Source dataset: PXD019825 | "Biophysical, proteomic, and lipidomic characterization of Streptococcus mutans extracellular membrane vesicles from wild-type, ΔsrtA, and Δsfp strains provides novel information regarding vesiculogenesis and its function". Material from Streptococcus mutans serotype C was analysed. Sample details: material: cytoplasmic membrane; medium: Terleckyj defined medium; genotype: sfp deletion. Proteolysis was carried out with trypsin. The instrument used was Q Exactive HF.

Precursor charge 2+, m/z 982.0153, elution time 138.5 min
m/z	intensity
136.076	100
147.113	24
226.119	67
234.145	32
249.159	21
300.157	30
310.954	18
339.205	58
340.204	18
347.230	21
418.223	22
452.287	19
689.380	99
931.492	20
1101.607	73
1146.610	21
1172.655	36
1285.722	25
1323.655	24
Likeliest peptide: STLMNMLAGLLEPTSGSIK 0.90
Formula: C84H147N21O28S2
Calculated monoisotopic mass: 1962.0166 Da
Matched intensity: 41%
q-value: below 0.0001
Ions assigned:
* 689.380 = y7
* 1101.607 = y11
* 1172.655 = y12
* 1285.722 = y13
* 147.113 = y1
* 347.230 = y3
* 931.492 = y9